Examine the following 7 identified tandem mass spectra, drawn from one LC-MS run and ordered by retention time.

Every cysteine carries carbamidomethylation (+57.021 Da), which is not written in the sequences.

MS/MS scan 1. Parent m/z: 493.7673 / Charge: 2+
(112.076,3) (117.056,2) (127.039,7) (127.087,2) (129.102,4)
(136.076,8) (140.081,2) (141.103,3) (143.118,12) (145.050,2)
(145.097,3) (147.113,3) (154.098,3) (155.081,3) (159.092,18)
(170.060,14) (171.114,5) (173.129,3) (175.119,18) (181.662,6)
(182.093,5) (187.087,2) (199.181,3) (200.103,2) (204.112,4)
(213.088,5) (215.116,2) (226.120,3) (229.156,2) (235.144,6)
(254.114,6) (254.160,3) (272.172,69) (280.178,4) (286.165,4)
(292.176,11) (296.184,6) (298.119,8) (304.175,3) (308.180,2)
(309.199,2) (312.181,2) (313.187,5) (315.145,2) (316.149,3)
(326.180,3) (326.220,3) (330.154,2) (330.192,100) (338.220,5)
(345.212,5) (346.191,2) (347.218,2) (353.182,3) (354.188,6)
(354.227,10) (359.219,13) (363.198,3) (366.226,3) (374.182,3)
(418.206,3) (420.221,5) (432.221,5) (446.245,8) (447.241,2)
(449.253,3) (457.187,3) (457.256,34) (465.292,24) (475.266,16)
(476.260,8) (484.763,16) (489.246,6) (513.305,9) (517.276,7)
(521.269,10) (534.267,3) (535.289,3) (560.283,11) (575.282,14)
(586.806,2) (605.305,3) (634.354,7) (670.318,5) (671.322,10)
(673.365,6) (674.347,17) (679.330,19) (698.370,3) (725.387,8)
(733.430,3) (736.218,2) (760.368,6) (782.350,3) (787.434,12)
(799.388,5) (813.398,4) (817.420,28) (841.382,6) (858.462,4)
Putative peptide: QAIVEAAER
Assignment confidence: 0.90
Mods: none
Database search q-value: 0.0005
Fragment matches: 175.119 [y1]; 575.282 [y5]; 674.347 [y6]; 787.434 [y7]; 858.462 [y8]; 200.103 [b2]; 313.187 [b3]; 182.093 [b2-H2O]; 484.763 [precursor-H2O++]
Looks chimeric with: AVGSLAAAGDR (2+, m/z 494.26): 171.114 [b2]; 418.206 [y4]; 489.246 [y5]; 560.283 [y6]; 673.365 [y7]; 817.420 [y9]

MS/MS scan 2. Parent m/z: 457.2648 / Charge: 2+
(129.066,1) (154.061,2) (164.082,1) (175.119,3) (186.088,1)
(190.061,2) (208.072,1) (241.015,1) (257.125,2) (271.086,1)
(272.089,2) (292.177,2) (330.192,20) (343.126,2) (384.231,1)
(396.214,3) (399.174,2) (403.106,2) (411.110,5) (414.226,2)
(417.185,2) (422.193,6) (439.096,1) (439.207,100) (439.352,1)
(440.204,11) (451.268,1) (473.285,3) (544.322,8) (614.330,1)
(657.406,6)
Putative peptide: AGQLANALR
Assignment confidence: 0.90
Mods: none
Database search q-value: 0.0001
Fragment matches: 175.119 [y1]; 473.285 [y4]; 544.322 [y5]; 657.406 [y6]; 129.066 [b2]; 257.125 [b3]

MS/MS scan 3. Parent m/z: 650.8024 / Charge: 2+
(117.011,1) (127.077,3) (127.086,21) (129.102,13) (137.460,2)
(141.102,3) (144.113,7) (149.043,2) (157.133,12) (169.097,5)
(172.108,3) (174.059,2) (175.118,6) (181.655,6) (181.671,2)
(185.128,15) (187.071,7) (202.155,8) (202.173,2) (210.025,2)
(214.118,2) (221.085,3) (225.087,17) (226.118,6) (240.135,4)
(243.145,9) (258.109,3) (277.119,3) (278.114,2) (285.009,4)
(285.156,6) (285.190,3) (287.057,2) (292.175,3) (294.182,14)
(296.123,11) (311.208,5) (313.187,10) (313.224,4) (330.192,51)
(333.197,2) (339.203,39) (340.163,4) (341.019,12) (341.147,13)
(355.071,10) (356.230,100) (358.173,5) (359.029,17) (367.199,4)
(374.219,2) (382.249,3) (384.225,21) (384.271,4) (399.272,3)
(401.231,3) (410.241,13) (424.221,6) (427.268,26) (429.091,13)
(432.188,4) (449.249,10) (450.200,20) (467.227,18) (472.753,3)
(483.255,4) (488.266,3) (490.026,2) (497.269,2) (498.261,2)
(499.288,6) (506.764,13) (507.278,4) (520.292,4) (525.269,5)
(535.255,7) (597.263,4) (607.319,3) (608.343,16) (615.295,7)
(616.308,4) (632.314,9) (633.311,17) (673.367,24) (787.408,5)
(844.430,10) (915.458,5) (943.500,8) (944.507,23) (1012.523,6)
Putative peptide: (ac)-MDPAGNPATGTAR
Assignment confidence: 0.90
Mods: acetylation on the N-terminus
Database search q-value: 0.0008
Fragment matches: 175.118 [y1]; 673.367 [y7]; 787.408 [y8]; 844.430 [y9]; 915.458 [y10]; 1012.523 [y11]; 506.764 [y11++]; 174.059 [b1]

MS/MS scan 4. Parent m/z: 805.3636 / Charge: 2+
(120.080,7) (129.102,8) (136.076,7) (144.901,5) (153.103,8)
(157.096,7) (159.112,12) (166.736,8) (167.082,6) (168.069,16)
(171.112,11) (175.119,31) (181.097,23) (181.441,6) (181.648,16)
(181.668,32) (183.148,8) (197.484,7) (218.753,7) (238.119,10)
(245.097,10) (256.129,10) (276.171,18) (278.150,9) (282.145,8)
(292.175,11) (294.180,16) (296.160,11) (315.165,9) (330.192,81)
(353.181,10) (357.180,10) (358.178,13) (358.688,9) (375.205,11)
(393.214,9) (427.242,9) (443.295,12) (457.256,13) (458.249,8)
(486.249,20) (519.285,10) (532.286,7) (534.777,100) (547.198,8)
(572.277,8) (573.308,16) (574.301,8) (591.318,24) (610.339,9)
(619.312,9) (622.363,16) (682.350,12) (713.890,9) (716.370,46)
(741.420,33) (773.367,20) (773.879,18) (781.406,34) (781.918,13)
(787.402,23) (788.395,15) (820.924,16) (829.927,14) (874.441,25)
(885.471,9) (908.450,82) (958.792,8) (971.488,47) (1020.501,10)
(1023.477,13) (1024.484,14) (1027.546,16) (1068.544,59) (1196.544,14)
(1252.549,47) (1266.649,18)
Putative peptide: M(ox)PLGGDDPEYTAATR
Assignment confidence: 0.99
Mods: oxidation on M1
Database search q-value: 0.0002
Fragment matches: 175.119 [y1]; 276.171 [y2]; 519.285 [y5]; 682.350 [y6]; 908.450 [y8]; 1023.477 [y9]; 1252.549 [y12]; 245.097 [b2]; 358.178 [b3]; 181.097 [b2-CH4SO]; 294.180 [b3-CH4SO]; 773.367 [precursor-CH4SO++]; 136.076 [Y immonium]; 1024.484 [y9 isotope]
Looks chimeric with: SVQSPASTPPPTPTPPSAPSAGQTR (3+, m/z 806.08): 315.165 [b3]; 532.286 [y5]; 716.370 [y7]; 874.441 [y9]; 971.488 [y10]; 1068.544 [y11]; 1266.649 [y13]

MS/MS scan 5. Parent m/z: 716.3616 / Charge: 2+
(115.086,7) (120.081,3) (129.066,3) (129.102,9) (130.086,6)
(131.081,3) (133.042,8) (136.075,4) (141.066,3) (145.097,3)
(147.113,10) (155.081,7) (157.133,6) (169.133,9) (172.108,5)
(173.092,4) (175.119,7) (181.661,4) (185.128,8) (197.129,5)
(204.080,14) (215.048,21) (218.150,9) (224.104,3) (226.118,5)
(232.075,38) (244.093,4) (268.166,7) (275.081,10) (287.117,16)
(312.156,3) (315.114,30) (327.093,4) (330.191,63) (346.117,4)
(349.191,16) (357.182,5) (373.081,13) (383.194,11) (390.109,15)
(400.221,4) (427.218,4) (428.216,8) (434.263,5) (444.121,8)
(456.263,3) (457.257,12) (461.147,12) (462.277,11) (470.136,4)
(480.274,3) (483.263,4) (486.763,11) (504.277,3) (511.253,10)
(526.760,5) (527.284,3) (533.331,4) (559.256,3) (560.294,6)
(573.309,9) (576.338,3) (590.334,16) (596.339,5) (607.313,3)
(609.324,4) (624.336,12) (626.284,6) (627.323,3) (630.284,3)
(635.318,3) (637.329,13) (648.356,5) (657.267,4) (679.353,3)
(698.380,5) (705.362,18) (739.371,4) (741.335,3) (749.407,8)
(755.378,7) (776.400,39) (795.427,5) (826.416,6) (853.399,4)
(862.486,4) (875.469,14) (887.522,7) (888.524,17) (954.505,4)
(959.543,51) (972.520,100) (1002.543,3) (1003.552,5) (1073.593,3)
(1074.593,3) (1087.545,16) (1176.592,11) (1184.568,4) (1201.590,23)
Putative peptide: SAPGCPLTDVTSVK
Assignment confidence: 0.90
Mods: only the fixed ones
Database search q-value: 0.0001
Fragment matches: 147.113 [y1]; 434.263 [y4]; 533.331 [y5]; 648.356 [y6]; 749.407 [y7]; 862.486 [y8]; 959.543 [y9]; 480.274 [y9++]; 560.294 [y10++]; 1176.592 [y11]; 637.329 [y12++]; 129.102 [y1-H2O]; 130.086 [y1-NH3]; 141.066 [b2-H2O]; 131.081 [a2]; 133.042 [C(cam) immonium]
Looks chimeric with: ACNDPVADQLMAK (2+, m/z 716.83): 218.150 [y2]; 232.075 [b2]; 346.117 [b3]; 349.191 [y3]; 461.147 [b4]; 462.277 [y4]; 590.334 [y5]; 657.267 [b6]; 705.362 [y6]; 776.400 [y7]; 875.469 [y8]; 972.520 [y9]; 1087.545 [y10]; 1201.590 [y11]

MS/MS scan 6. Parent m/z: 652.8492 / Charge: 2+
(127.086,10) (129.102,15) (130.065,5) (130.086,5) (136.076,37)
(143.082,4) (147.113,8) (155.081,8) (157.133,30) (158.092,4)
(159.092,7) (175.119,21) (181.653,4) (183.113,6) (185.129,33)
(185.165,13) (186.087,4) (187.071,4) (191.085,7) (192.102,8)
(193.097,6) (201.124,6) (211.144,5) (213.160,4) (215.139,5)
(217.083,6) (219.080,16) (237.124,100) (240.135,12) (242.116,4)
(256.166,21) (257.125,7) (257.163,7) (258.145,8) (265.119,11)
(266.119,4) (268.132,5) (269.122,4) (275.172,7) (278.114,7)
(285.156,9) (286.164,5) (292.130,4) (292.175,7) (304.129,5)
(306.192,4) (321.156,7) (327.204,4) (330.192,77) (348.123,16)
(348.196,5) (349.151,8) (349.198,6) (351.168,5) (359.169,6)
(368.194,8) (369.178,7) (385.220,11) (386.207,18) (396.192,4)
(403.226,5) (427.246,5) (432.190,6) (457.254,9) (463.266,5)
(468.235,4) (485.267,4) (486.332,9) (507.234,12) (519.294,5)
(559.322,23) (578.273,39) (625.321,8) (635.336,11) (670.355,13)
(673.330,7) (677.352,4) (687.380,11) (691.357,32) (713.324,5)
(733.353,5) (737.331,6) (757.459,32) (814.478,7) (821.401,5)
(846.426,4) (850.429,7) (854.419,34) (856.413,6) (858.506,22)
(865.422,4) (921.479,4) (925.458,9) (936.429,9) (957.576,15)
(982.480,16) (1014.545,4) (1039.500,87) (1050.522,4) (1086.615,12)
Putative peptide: M(ox)AEVTPTVTALR
Assignment confidence: 0.90
Mods: oxidation on M1
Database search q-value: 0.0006
Fragment matches: 175.119 [y1]; 757.459 [y7]; 858.506 [y8]; 957.576 [y9]; 1086.615 [y10]; 219.080 [b2]; 348.123 [b3]; 158.092 [y1-NH3]; 155.081 [b2-CH4SO]; 191.085 [a2]
Looks chimeric with: TYGGAYIAMNSR (2+, m/z 652.31): 265.119 [b2]; 507.234 [y4]; 578.273 [y5]; 691.357 [y6]; 854.419 [y7]; 925.458 [y8]; 982.480 [y9]; 1039.500 [y10]

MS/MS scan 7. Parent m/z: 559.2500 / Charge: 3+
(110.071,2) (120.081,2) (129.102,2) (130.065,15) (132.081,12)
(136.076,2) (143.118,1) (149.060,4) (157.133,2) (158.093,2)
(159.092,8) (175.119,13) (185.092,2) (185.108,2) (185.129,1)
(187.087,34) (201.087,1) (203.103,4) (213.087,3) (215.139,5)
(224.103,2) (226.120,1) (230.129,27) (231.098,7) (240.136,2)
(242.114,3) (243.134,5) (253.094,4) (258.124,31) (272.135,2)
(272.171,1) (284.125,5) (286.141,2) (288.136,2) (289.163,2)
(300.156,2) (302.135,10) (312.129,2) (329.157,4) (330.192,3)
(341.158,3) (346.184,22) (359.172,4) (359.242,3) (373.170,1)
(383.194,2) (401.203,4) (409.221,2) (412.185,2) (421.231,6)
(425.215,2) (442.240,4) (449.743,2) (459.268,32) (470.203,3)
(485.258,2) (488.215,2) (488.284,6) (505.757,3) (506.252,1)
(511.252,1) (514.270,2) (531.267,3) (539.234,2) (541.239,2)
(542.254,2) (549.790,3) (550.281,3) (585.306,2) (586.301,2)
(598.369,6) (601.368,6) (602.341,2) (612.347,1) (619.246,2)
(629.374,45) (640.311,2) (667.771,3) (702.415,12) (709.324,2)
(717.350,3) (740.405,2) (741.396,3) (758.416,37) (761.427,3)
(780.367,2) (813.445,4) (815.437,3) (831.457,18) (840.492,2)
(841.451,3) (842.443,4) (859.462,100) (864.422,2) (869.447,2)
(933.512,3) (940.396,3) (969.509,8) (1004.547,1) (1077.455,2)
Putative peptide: IEVPCHCAGAGDAYR
Assignment confidence: 0.90
Mods: only the fixed ones
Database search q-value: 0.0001
Fragment matches: 175.119 [y1]; 409.221 [y3]; 709.324 [y7]; 780.367 [y8]; 940.396 [y9]; 1077.455 [y10]; 539.234 [y10++]; 619.246 [y11++]; 667.771 [y12++]; 243.134 [b2]; 158.093 [y1-NH3]; 215.139 [a2]; 110.071 [H immonium]; 136.076 [Y immonium]
Looks chimeric with: AWTEAVIGNR (2+, m/z 558.79): 258.124 [b2]; 289.163 [y2]; 346.184 [y3]; 359.172 [b3]; 459.268 [y4]; 488.215 [b4]; 629.374 [y6]; 758.416 [y7]; 859.462 [y8]

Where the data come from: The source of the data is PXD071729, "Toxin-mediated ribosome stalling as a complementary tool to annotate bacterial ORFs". Material from Mycobacterium tuberculosis H37Rv was analysed. The digesting enzyme was trypsin. The peptides were measured on Orbitrap Eclipse.